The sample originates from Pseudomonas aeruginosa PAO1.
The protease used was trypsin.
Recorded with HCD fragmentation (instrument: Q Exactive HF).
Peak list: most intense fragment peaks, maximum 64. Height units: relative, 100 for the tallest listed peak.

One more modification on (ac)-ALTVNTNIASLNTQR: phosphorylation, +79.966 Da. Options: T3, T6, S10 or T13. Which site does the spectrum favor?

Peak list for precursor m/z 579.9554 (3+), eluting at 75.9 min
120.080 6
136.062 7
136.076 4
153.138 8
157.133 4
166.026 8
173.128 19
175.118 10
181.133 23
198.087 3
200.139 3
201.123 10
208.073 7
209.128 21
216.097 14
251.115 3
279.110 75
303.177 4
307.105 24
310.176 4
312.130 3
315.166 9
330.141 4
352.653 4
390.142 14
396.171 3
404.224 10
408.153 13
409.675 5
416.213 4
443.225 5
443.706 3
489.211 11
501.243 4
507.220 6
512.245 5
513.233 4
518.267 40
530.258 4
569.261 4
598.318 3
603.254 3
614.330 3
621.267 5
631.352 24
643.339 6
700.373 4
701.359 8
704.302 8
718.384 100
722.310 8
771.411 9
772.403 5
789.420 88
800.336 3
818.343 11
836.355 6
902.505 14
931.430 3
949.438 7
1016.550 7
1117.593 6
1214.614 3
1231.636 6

b3 at 408.153, b4 at 507.220 and y11 at 1231.636 will fit T3 but will not fit T6. The site that agrees with y6 at 718.384, y7 at 789.420 and y8 at 902.505 is T3 and not S10. Agreement with y4 at 518.267, y6 at 718.384 and y7 at 789.420 is found for T3 but not for T13. The site is T3, and the peptide is written (ac)-ALT(ph)VNTNIASLNTQR.

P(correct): 0.99
Peaks accounted for: 173.128 (int. SL-CO); 175.118 (y1); 198.087 (int. NT-H2O); 201.123 (int. SL); 209.128 (b2-H2O); 216.097 (int. NT); 303.177 (y2); 310.176 (b3-H3PO4); 312.130 (int. NTN-H2O); 315.166 (int. VNT); 330.141 (int. NTN); 390.142 (b3-H2O); 404.224 (y3); 408.153 (b3); 416.213 (int. SLNT); 443.225 (int. NTNI); 489.211 (b4-H2O); 501.243 (y4-NH3); 507.220 (b4); 518.267 (y4); 603.254 (b5-H2O); 614.330 (y5-NH3); 621.267 (b5); 631.352 (y5); 700.373 (y6-H2O); 701.359 (y6-NH3); 704.302 (b6-H2O); 718.384 (y6); 722.310 (b6); 771.411 (y7-H2O); 789.420 (y7); 818.343 (b7-H2O); 836.355 (b7); 902.505 (y8); 931.430 (b8-H2O); 949.438 (b8); 1016.550 (y9); 1117.593 (y10); 1214.614 (y11-NH3); 1231.636 (y11)